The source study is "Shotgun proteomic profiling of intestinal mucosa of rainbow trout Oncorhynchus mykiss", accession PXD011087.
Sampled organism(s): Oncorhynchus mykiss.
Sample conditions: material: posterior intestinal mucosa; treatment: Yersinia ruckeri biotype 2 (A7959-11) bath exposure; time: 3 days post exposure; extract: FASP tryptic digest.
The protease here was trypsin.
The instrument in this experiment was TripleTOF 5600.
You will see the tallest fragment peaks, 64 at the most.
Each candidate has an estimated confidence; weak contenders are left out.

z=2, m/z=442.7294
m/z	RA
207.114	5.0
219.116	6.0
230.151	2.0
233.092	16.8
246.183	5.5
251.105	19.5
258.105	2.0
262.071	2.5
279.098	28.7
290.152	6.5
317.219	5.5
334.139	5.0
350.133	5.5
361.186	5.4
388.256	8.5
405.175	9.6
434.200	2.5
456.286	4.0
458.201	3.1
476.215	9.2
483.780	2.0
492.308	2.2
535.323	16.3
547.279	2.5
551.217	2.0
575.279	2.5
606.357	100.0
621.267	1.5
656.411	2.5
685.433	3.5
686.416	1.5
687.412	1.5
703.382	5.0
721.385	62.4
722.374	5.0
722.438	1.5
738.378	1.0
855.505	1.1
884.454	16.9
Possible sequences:
  YDAFAAVK: 99%
Modifications: none
Elemental formula: C42H61N9O12
Error: +0.3 ppm
Stretches of unproven order: V7-K8
Peak assignments: {"246.18": "y2", "251.11": "a2", "279.10": "b2", "290.15": "internal-AFA", "317.22": "y3", "334.14": "internal-DAF", "350.13": "b3", "361.19": "internal-AFAA", "388.26": "y4", "405.18": "internal-DAFA", "535.32": "y5", "606.36": "y6", "621.27": "b6-18", "703.38": "y7-18", "721.39": "y7", "884.45": "precursor"}